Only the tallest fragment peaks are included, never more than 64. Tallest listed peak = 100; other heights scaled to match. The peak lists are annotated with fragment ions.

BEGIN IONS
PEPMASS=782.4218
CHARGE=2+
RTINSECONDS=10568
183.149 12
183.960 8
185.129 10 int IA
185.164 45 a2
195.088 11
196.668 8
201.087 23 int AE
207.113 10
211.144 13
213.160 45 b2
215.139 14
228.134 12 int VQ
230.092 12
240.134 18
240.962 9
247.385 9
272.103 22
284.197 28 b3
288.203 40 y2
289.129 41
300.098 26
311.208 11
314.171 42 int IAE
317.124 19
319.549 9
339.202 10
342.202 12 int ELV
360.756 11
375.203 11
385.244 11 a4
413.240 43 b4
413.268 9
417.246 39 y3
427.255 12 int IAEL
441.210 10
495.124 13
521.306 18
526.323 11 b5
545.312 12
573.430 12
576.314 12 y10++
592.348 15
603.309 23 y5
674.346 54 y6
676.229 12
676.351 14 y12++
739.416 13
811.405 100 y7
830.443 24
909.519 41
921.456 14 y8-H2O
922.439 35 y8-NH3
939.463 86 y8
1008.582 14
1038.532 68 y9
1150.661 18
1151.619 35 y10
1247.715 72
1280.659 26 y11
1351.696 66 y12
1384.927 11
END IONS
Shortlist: {"VIAELVQHAADELR": "fairly confident, 90%"}
Formula: C68H114N20O22
Monoisotopic mass: 1562.8417 Da
Matched intensity: 61%
Measured neutral mass: 1562.829 Da
Peptide ends: one end was not made by the enzyme
Order not fixed by the main ion series: V1-I2, A10-D11, L13-R14

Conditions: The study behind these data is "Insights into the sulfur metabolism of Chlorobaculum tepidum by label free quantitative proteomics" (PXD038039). The sample was sourced from Chlorobaculum tepidum TLS. Sample conditions: material: whole cell lysate; time: 40 hours post incubation. Proteins were cut into peptides with trypsin. Fragmented by HCD.